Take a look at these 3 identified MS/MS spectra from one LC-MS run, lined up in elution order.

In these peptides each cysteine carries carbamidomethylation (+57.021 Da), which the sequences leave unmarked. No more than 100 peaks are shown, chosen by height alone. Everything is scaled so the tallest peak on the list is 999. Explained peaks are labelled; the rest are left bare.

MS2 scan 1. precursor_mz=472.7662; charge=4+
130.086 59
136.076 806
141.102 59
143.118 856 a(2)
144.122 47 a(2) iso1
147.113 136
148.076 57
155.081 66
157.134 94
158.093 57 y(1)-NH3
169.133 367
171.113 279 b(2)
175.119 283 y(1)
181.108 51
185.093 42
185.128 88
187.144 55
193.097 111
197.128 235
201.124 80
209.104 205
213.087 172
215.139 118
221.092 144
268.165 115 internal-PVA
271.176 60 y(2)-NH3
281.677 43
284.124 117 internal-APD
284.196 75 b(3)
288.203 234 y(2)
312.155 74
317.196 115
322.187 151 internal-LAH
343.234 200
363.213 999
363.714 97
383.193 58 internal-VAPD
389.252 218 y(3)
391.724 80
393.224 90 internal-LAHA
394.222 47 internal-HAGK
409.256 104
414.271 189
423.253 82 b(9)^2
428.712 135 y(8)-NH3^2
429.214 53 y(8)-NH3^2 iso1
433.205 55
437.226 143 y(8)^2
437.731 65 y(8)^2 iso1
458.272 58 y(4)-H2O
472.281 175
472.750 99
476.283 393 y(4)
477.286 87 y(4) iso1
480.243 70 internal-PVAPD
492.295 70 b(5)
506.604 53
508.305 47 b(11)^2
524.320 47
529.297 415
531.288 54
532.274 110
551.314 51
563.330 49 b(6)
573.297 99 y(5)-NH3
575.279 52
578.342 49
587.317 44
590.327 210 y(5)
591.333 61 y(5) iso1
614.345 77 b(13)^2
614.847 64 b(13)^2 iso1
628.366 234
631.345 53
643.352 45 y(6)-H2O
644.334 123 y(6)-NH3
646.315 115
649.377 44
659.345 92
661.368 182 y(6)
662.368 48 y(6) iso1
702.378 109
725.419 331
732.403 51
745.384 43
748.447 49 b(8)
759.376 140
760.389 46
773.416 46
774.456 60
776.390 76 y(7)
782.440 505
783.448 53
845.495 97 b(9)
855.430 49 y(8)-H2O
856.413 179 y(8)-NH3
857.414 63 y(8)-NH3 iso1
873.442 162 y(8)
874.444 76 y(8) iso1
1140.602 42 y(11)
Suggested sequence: AVLAHAGKPVAPDANSTLR [firm]
PTMs: none
Another precursor seems to contribute: YGPVDAPVK (2+, m/z 473.25): 147.11 -> y(1), 221.09 -> b(2), 343.23 -> y(3), 414.27 -> y(4), 529.30 -> y(5), 628.37 -> y(6), 725.42 -> y(7), 782.44 -> y(8)

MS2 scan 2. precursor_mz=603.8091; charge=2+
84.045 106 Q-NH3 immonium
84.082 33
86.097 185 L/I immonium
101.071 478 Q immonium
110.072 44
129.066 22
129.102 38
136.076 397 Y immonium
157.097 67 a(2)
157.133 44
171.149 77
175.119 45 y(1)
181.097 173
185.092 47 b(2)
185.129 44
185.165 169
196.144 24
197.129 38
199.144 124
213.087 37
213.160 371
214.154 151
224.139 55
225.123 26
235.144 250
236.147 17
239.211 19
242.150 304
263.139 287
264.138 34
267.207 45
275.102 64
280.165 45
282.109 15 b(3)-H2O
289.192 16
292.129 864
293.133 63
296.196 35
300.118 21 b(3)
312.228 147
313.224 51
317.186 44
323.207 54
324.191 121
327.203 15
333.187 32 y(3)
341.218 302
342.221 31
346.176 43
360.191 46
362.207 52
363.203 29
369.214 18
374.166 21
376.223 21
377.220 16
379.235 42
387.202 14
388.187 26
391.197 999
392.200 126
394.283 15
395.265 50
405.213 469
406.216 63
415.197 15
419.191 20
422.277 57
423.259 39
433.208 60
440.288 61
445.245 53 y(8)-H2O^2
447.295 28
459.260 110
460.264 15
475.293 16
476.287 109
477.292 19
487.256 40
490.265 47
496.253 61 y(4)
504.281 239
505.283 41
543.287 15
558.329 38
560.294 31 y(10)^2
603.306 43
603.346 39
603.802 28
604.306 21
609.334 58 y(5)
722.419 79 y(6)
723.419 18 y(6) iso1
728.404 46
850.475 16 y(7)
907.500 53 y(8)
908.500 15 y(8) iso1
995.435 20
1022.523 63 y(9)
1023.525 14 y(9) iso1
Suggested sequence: SPDGQLLYSAR [good]
PTMs: none

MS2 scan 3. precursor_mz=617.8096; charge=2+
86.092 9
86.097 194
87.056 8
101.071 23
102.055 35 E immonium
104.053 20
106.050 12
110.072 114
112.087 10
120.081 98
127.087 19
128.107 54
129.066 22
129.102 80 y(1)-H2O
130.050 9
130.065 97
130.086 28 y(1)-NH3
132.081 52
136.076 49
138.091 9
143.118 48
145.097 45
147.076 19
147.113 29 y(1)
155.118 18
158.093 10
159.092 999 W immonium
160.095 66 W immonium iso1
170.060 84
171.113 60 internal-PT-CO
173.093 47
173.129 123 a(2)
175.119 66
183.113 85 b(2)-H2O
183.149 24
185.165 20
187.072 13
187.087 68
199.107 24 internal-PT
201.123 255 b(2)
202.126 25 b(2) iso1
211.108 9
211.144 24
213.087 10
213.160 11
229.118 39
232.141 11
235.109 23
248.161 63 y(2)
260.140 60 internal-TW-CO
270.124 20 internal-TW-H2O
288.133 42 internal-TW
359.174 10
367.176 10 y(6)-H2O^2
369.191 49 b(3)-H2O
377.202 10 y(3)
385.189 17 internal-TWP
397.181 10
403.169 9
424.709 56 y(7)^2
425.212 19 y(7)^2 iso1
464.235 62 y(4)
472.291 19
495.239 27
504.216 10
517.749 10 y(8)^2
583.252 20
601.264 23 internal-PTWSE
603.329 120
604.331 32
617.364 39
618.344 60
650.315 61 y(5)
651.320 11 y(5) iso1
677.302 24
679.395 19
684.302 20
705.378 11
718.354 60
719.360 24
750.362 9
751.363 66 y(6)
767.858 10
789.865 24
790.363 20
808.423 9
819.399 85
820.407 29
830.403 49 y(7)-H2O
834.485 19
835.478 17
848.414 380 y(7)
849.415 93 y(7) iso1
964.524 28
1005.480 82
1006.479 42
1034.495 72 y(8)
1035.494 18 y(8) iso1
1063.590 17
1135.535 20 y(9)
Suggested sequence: VTWPTWSETK [firm]
PTMs: none

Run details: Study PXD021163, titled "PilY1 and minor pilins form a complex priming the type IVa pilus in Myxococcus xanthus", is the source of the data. The biological material was derived from Myxococcus xanthus DK 1622. The sample: strain: DK1622 derivative. Enzyme used for proteolysis: trypsin. The data come from Q Exactive.